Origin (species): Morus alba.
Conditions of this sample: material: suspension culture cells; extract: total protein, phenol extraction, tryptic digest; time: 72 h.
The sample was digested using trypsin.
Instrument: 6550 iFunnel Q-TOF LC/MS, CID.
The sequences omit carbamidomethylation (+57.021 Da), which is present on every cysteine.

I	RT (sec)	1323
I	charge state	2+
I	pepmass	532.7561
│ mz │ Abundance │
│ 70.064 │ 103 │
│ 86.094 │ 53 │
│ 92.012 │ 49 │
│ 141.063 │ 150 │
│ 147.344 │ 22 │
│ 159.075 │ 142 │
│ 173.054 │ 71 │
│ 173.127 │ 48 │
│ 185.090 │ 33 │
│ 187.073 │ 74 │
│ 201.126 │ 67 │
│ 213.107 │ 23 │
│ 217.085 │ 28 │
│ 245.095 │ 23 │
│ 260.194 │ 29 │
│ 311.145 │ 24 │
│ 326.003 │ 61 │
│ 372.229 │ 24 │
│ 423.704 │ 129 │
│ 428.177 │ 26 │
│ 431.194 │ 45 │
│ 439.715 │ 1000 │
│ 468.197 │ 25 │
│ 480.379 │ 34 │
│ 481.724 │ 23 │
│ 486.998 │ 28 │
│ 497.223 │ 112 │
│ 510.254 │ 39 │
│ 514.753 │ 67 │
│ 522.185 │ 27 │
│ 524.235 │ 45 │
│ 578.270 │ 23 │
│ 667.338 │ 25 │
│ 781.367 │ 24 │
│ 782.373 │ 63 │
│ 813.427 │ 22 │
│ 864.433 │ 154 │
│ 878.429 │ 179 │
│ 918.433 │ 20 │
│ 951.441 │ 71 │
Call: ADPNDEYLK - probable, 85%; else other - unlikely, 15%
Chemical formula: C46H69N11O18
Theoretical neutral mass: 1063.4822 Da
Mass error: +14.5 ppm
Matched intensity: 57%
Protein match: Annexin (L484_022108, W9QYY2)
Residues: 222-230
Neutral mass: 1063.498 Da
Order not fixed by the main ion series: D5-Y7, L8-K9
Peaks accounted for: 70.064 (imm(P)) | 86.094 (imm(L/I)) | 159.075 (a2) | 187.073 (b2) | 260.194 (y2) | 439.715 (y7 2+) | 497.223 (y8 2+) | 522.185 (int(NDEY)) | 524.235 (precursor-NH3 2+) | 667.338 (y5) | 781.367 (y6) | 878.429 (y7)